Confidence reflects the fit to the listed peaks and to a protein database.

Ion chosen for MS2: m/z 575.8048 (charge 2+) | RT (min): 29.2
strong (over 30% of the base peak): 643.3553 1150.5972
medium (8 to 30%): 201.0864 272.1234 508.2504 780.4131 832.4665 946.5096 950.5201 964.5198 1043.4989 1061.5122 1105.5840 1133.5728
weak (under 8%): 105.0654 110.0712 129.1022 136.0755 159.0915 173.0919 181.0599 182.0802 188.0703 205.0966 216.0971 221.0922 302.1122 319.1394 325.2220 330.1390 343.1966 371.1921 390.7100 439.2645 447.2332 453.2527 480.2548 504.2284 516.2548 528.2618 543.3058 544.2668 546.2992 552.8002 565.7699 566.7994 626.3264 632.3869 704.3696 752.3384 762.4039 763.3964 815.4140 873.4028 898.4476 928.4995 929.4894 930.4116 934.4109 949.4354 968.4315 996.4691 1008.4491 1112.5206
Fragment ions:
- 205.0966: y(1)
- 319.1394: y(2)
- 447.2332: y(3)
- 546.2992: y(4)
- 643.3553: y(5)
- 780.4131: y(6)
- 390.7100: y(6)(2+)
- 950.5201: y(8)
- 201.0864: b(2)
- 272.1234: b(3)
- 371.1921: b(4)
- 508.2504: b(5)
- 704.3696: b(7)
- 832.4665: b(8)
- 946.5096: b(9)
- 302.1122: y(2)-NH3
- 626.3264: y(5)-NH3
- 928.4995: b(9)-H2O
- 929.4894: b(9)-NH3
- 173.0919: a(2)
- 343.1966: a(4)
- 480.2548: a(5)
- 566.7994: precursor-H2O(2+)
- 1150.5972: precursor
- 325.2220: int(PVK)
- 439.2645: int(PVKN)
- 110.0712: immonium H
- 159.0915: immonium W
Candidate sequences:
#1 AEAVHPVKNW [0.99]
Modifications: none
Calculated mass: 1149.5931 Da
Precursor error: +1.7 ppm
Cleavages seen: 8 of 9
Source protein: Malonyl-CoA decarboxylase, mitochondrial (MLYCD, O95822)
Position in protein: 215-224
Order taken from the database: A1-E2

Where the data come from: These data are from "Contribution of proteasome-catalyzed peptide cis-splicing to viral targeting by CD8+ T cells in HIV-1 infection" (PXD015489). This one is from Homo sapiens. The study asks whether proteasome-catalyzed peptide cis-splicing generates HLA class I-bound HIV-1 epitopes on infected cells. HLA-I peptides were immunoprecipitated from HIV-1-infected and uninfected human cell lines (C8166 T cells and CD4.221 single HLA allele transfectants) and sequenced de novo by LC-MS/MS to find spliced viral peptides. The sample: strain: C8166; material: T cell line cells; treatment: HIV-1 IIIB infection; extract: HLA class I-bound peptides (W6/32 immunoprecipitation). The samples were not digested with a protease. Instrument | Orbitrap Fusion Lumos.